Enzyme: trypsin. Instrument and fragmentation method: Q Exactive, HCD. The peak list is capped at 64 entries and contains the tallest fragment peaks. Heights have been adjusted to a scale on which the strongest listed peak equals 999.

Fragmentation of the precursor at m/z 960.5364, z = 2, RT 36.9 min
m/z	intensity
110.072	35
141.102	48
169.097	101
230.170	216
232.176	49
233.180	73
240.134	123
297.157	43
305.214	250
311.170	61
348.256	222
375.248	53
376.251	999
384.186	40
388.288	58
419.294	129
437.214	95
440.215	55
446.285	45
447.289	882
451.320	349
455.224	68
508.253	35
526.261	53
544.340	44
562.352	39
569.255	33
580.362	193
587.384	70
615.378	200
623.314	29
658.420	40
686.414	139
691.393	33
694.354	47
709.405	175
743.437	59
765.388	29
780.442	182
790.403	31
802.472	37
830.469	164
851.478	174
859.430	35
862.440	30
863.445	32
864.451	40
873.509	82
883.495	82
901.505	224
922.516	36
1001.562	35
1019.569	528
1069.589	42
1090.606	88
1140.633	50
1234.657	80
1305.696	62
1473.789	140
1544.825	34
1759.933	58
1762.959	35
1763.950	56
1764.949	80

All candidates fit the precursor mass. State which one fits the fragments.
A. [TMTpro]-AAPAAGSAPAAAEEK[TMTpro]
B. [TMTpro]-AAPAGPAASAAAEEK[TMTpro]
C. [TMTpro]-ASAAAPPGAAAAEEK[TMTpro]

A fits best.

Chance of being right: 99%
Labelled peaks: int. AP-CO 141.102, int. AP 169.097, int. APA 240.134, int. PAAG 297.157, intact tag 305.214, int. APAA 311.170, a1 348.256, b1 376.251, int. PAAGS 384.186, a2 419.294, int. PAAAE 440.215, b2 447.289, y1 451.320, int. PAAGSA 455.224, b3 544.340, y2-H2O 562.352, int. PAAAEE 569.255, y2 580.362, a4 587.384, b4 615.378, a5 658.420, b5 686.414, y3-H2O 691.393, y3 709.405, b6 743.437, y4 780.442, a7 802.472, b7 830.469, y5 851.478, a8 873.509, b8-H2O 883.495, b8 901.505, y6 922.516, y7-H2O 1001.562, y7 1019.569, b10 1069.589, y8 1090.606, b11 1140.633, y10 1234.657, y11 1305.696, y13 1473.789, y14 1544.825